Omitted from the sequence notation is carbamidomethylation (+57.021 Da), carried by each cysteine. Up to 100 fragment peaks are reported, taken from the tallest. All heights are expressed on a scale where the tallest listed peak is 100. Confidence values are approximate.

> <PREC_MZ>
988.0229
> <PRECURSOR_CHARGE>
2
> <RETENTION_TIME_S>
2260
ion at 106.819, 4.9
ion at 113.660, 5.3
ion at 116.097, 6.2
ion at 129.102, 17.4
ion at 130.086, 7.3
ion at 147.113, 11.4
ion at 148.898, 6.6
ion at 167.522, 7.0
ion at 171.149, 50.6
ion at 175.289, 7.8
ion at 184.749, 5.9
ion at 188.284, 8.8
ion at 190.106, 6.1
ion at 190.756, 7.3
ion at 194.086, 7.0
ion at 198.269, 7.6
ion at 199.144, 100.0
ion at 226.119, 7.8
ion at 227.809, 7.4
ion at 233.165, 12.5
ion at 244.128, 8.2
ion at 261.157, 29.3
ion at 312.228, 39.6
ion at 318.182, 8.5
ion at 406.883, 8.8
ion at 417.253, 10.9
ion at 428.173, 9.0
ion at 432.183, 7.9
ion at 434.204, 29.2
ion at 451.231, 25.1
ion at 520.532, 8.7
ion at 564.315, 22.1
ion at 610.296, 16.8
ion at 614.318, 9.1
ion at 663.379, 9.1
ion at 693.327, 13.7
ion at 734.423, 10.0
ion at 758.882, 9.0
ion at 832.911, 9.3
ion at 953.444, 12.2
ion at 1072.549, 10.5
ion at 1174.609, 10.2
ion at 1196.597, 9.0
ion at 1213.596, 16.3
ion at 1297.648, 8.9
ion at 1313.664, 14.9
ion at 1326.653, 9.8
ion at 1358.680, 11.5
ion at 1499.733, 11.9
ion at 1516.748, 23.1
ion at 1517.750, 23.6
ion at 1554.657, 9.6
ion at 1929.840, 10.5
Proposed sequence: VVLFGTNATSNHAVIW[Trp->Kynurenin]NK
Assignment confidence: 0.90
Also possible: none in contention
Chemical formula: C89H139N25O26; Calculated monoisotopic mass: 1974.0323 Da; Matched intensity: 63%; Bond coverage: 11 of 17; Order not shown by the fragments: G5-T6, N7-T9, S10-H12
Explained peaks:
m/z 147.113: y1 +K
m/z 261.157: y2 +N
m/z 451.231: y3 +W[Trp->Kynurenin]
m/z 564.315: y4 +I
m/z 663.379: y5 +V
m/z 734.423: y6 +A
m/z 1072.549: y9 +SNH
m/z 1358.680: y12 +NAT
m/z 1516.748: y14 +GT
m/z 758.882: y14++
m/z 199.144: b2 +VV
m/z 312.228: b3 +L
m/z 129.102: y1-H2O
m/z 130.086: y1-NH3
m/z 244.128: y2-NH3
m/z 434.204: y3-NH3
m/z 614.318: y11-NH3++
m/z 1499.733: y14-NH3
m/z 171.149: a2
m/z 318.182: int LFG
m/z 417.253: int VLFG
m/z 1517.750: y14 13C

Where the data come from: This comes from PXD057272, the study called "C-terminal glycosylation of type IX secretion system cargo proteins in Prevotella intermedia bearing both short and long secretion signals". Organism(s): Prevotella intermedia ATCC 25611 = DSM 20706. The sample: strain: ATCC 25611; medium: brain-heart infusion and tryptic soy broth with hemin, vitamin K and cysteine; time: 24 h growth. Digested with trypsin. Acquisition instrument: Orbitrap Fusion Lumos.